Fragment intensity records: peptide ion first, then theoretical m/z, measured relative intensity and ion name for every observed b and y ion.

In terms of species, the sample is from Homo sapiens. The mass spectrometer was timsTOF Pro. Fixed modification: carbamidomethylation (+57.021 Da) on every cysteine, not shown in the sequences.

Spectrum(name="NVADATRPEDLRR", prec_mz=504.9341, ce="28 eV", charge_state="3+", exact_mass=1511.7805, peakList={214.119: (104, "b2"), 222.656: (425, "y3^2"), 280.169: (170, "y4^2"), 285.156: (268, "b3"), 331.220: (244, "y2"), 393.217: (178, "y6^2"), 444.304: (259, "y3"), 471.267: (143, "y7^2"), 521.791: (280, "y8^2"), 557.310: (532, "y9^2"), 559.331: (140, "y4"), 572.267: (149, "b6"), 614.823: (404, "y10^2"), 650.342: (999, "y11^2"), 728.369: (158, "b7"), 785.426: (113, "y6"), 1069.491: (170, "b10")})

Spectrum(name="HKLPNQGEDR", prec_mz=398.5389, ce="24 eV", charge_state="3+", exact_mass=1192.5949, peakList={266.161: (999, "b2"), 290.146: (440, "y2"), 379.245: (709, "b3"), 476.210: (709, "y4"), 590.341: (619, "b5"), 604.269: (270, "y5"), 718.311: (649, "y6"), 815.364: (440, "y7")})

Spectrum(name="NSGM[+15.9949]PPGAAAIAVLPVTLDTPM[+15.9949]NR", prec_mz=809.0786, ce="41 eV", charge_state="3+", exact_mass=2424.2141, peakList={202.082: (352, "b2"), 259.104: (155, "b3"), 289.162: (176, "y2"), 406.139: (810, "b4"), 436.197: (274, "y3"), 503.192: (176, "b5"), 533.250: (668, "y4"), 580.292: (408, "y10^2"), 634.298: (810, "y5"), 636.834: (387, "y11^2"), 657.266: (471, "b7"), 728.303: (598, "b8"), 749.325: (697, "y6"), 799.340: (479, "b9"), 862.409: (387, "y7"), 870.377: (999, "b10"), 963.456: (859, "y8"), 983.461: (500, "b11"), 1010.548: (408, "y20^2"), 1054.499: (500, "b12"), 1062.525: (183, "y9"), 1153.567: (436, "b13"), 1159.578: (591, "y10"), 1266.651: (84, "b14"), 1272.662: (70, "y11"), 1371.730: (267, "y12")})

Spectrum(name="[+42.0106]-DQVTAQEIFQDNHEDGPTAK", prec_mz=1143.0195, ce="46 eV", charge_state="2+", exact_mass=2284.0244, peakList={319.198: (791, "y3"), 385.172: (680, "b3"), 416.250: (736, "y4"), 473.272: (860, "y5"), 486.219: (583, "b4"), 557.257: (624, "b5"), 588.299: (943, "y6"), 685.315: (375, "b6"), 717.341: (999, "y7"), 814.358: (153, "b7"), 854.400: (916, "y8"), 927.442: (375, "b8"), 1471.681: (333, "y13"), 1600.724: (139, "y14")})

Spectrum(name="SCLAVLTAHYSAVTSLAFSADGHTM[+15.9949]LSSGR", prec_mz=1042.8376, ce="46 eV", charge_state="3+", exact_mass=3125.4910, peakList={319.172: (536, "y3"), 361.154: (773, "b3"), 406.204: (577, "y4"), 432.191: (639, "b4"), 531.260: (227, "b5"), 691.312: (999, "y13^2"), 745.391: (103, "b7"), 1087.513: (577, "y21^2"), 1116.551: (886, "b10"), 1298.627: (216, "y25^2")})

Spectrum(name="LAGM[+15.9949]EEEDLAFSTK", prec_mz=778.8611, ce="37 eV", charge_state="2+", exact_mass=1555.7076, peakList={335.193: (681, "y3"), 389.185: (575, "b4"), 482.261: (151, "y4"), 553.298: (484, "y5"), 781.409: (923, "y7"), 910.452: (999, "y8"), 1039.494: (696, "y9"), 1168.537: (908, "y10")})

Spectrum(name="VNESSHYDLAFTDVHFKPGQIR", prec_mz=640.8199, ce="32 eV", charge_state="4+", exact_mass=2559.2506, peakList={214.119: (84, "b2"), 343.161: (99, "b3"), 416.262: (55, "y3"), 423.253: (125, "y7^2"), 430.193: (119, "b4"), 466.691: (286, "b8^2"), 473.283: (97, "y4"), 491.783: (491, "y8^2"), 523.233: (145, "b9^2"), 541.317: (326, "y9^2"), 570.336: (999, "y5"), 598.830: (191, "y10^2"), 632.286: (152, "b11^2"), 649.354: (156, "y11^2"), 654.284: (86, "b6"), 698.431: (352, "y6"), 722.888: (242, "y12^2"), 758.407: (310, "y13^2"), 814.949: (189, "y14^2"), 845.499: (258, "y7"), 858.387: (112, "b15^2"), 872.462: (361, "y15^2"), 932.374: (141, "b8"), 953.994: (143, "y16^2"), 982.558: (154, "y8"), 1022.524: (101, "y17^2"), 1045.458: (119, "b9"), 1066.040: (128, "y18^2"), 1081.626: (51, "y9"), 1109.556: (176, "y19^2"), 1116.496: (57, "b10"), 1196.653: (79, "y10"), 1297.701: (44, "y11")})